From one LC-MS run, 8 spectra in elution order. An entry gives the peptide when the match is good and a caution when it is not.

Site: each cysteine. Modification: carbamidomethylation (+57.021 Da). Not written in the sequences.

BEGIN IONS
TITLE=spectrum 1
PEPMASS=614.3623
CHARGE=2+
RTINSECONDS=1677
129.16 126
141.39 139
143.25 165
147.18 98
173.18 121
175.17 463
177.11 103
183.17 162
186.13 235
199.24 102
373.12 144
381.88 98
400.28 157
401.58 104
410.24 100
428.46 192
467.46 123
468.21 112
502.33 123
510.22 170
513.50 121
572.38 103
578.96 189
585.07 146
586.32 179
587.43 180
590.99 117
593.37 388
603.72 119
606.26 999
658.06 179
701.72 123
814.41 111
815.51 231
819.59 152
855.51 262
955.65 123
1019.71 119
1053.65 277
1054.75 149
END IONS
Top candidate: RAVSQAIEVVR [medium, 70%]; else QATLARLLADR [very low, 5%]
Peak assignments (first sequence): a1 = 129.16 | y1 = 175.17 | b8++ = 428.46 | y4 = 502.33 | parent-NH3++ = 606.26 | y7 = 814.41 | b8 = 855.51 | b10 = 1053.65 | b10 isotope = 1054.75

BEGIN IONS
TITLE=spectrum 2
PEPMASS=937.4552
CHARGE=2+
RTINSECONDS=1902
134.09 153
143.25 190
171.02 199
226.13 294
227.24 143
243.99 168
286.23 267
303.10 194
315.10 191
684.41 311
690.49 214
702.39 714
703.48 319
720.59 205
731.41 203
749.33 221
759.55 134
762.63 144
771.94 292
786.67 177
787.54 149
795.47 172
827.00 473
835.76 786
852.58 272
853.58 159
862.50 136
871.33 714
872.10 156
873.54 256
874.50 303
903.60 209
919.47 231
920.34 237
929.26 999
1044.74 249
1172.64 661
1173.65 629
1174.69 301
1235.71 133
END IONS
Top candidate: GLDQPKPHGLETNGPQAD [fairly high, 90%]
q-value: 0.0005; Organism: Methylorubrum extorquens; Order not shown by the fragments: G1-L2, Q4-K6, P7-H8, G9-E11, T12-Q16
Peak assignments: y1 = 134.09 | a2 = 143.25 | b3 = 286.23 | y3-H2O = 315.10 | y7 = 702.39 | y7 isotope = 703.48 | b16++ = 835.76 | y16++ = 852.58 | b17++ = 871.33 | b8 = 873.54 | b11 = 1172.64 | y12 = 1235.71

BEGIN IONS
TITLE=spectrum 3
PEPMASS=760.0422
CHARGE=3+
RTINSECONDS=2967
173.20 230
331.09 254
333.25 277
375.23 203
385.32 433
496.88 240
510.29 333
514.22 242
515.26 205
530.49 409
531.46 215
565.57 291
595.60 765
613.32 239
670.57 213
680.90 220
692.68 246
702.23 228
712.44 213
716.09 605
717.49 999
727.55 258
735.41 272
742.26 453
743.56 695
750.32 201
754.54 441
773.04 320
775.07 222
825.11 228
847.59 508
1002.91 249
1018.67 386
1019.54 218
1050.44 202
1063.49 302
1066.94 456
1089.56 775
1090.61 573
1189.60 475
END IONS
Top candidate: VFRIDTDGNAPKDNPFTGGEK [fairly high, 90%]
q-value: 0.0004; Order not shown by the fragments: V1-D7, G8-N9, P11-N14, P15-G18, G19-E20
Peak assignments: y3 = 333.25 | a3 = 375.23 | b3-H2O = 385.32 | y11++ = 595.60 | b5-H2O = 613.32 | y7 = 735.41 | b7 = 847.59 | b9 = 1018.67 | b9 isotope = 1019.54 | b20++ = 1066.94 | b10 = 1089.56 | b10 isotope = 1090.61 | y11 = 1189.60

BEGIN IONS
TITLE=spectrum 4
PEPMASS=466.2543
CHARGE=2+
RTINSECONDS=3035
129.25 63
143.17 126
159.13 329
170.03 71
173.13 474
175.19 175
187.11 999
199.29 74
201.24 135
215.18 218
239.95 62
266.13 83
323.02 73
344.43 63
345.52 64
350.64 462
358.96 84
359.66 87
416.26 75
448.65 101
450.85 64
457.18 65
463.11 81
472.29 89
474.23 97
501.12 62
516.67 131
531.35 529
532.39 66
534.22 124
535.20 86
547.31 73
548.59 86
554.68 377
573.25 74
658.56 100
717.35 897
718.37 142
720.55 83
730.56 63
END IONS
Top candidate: TLWGGIER [fairly high, 95%]
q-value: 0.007; Order not shown by the fragments: T1-L2, G5-E7
Peak assignments: immonium W = 159.13 | y1 = 175.19 | a2 = 187.11 | b2 = 215.18 | y5++ = 266.13 | y4 = 474.23 | y5 = 531.35 | y5 isotope = 532.39 | y6 = 717.35 | y6 isotope = 718.37

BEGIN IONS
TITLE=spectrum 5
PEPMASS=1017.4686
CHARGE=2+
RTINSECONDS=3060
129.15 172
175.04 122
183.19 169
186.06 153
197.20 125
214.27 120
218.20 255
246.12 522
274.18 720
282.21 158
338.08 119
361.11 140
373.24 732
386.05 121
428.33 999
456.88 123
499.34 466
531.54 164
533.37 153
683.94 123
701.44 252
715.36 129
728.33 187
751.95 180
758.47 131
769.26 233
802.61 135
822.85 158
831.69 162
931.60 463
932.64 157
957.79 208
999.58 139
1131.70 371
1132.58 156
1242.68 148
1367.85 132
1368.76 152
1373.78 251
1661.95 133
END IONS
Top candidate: CLVCQNQSIDDSDAPLAK [high, 99%]
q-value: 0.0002; Organism: Methylorubrum extorquens; Order not shown by the fragments: C1-L2, N6-Q7, S8-I9, S12-D13, P15-L16, A17-K18
Peak assignments: y1-H2O = 129.15 | y2 = 218.20 | a2 = 246.12 | b2 = 274.18 | b3 = 373.24 | y4 = 428.33 | y5 = 499.34 | b4 = 533.37 | y7 = 701.44 | b6-NH3 = 758.47 | y15++ = 831.69 | y9 = 931.60 | y9 isotope = 932.64 | y11 = 1131.70 | y11 isotope = 1132.58 | y12-NH3 = 1242.68 | y13 = 1373.78 | y15 = 1661.95

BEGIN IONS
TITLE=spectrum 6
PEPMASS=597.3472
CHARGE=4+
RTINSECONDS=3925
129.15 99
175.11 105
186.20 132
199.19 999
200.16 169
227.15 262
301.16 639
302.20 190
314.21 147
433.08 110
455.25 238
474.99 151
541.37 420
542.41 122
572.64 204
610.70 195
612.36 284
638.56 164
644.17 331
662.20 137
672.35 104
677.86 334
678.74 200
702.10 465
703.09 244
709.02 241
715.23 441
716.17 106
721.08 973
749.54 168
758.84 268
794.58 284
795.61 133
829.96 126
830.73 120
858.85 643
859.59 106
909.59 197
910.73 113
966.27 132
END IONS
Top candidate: LIETTLGAGKPLALVCHAPGVLR [high, 99%]
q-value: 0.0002; Order not shown by the fragments: T5-L6, G9-K10, P11-V15, P19-L22
Peak assignments: y1 = 175.11 | a2 = 199.19 | b2 = 227.15 | y8++ = 455.25 | y5 = 541.37 | y5 isotope = 542.41 | y6 = 612.36 | y19+++ = 644.17 | y20+++ = 677.86 | y13++ = 702.10 | y21+++ = 721.08 | y7 = 749.54 | y15++ = 794.58 | y16++ = 829.96 | y17++ = 858.85 | y8 = 909.59 | y8 isotope = 910.73

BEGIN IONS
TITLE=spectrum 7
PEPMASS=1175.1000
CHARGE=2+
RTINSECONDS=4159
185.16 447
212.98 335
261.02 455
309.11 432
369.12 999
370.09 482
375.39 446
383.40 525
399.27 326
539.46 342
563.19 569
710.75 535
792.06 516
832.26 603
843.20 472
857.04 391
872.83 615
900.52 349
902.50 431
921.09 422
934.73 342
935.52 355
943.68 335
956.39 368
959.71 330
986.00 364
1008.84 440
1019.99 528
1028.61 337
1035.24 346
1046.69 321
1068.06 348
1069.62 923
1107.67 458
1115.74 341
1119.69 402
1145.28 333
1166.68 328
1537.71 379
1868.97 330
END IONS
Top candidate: VIVGISGGEFGVQCHVTAYDLK [fairly high, 90%]
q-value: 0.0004; Order not shown by the fragments: V1-I2, V3-G4, S6-E9, G11-V12, Q13-Y19, D20-K22
Peak assignments: a2 = 185.16 | b2 = 212.98 | b4 = 369.12 | y3 = 375.39 | y17++ = 934.73 | b10 = 959.71 | b12 = 1115.74 | y13 = 1537.71

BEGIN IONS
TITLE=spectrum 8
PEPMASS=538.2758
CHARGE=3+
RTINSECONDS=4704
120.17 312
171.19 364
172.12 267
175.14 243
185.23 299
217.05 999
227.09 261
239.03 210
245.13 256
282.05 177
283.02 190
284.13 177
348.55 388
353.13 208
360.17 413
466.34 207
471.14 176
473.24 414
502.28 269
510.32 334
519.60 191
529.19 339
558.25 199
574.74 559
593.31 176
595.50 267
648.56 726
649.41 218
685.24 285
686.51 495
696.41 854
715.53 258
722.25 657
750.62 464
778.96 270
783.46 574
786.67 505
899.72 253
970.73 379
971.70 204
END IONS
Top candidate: MIPFDLLSPETGHR [fairly high, 90%]
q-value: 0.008; Order not shown by the fragments: M1-I2, P3-L7, P9-T11, G12-H13
Peak assignments: immonium F = 120.17 | y1 = 175.14 | y3++ = 185.23 | a2 = 217.05 | b2-H2O = 227.09 | b2 = 245.13 | b4-H2O = 471.14 | y12++ = 685.24 | y6 = 696.41 | y7 = 783.46

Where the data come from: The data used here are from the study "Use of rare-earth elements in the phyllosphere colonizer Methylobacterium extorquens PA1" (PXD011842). Source species: Methylorubrum extorquens PA1. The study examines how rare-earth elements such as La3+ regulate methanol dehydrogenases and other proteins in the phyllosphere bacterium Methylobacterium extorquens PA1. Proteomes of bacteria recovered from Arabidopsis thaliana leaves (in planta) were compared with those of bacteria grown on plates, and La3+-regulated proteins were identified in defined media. Sample conditions: strain: PA1; material: bacterial cells. The digesting enzyme was trypsin. Setup: Orbitrap Fusion, HCD. Fragments were measured at unit resolution, so match them within 0.5 m/z.